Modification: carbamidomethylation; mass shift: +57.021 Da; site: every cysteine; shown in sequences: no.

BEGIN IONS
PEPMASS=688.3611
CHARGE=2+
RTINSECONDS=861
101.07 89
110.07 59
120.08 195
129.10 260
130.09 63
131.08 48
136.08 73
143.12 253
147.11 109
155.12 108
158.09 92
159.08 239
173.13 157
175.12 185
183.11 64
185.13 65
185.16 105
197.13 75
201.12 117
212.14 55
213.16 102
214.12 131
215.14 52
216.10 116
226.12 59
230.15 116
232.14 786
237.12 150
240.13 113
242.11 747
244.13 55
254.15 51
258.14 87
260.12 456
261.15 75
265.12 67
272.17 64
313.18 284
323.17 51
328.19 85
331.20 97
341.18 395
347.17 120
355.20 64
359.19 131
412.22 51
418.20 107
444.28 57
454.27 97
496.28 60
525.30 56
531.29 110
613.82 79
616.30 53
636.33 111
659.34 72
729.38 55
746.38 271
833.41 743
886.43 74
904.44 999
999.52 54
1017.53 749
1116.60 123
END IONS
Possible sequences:
1) TGTVLASSQLADGR (confidence 99%)
Modifications: none | Calculated mass: 1374.7103 Da | Share of listed intensity explained: 75% | Backbone bonds with an ion: 12 of 13 | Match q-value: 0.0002
Ions assigned: y1+ 175.12, y2+ 232.14, y3+ 347.17, y4+ 418.20, y5+ 531.29, y6+ 659.34, y7+ 746.38, y8+ 833.41, y9+ 904.44, y10+ 1017.53, y11+ 1116.60, b2+ 159.08, b3+ 260.12, b4+ 359.19, y1-NH3+ 158.09, y9-H2O+ 886.43, y10-H2O+ 999.52, b3-H2O+ 242.11, b4-H2O+ 341.18, b5-H2O+ 454.27, b6-H2O+ 525.30, a2+ 131.08, a4+ 331.20, internal TV-CO 173.13, internal TV-H2O 183.11, internal LA 185.13, internal VL-CO 185.16, internal TV 201.12, internal VL 213.16, internal SQ 216.10, internal GTV-H2O 240.13, internal GTV 258.14, internal QLA 313.18, immonium Q 101.07

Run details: Digestion protease: trypsin. Spectra were acquired by HCD fragmentation; the instrument was Q Exactive HF.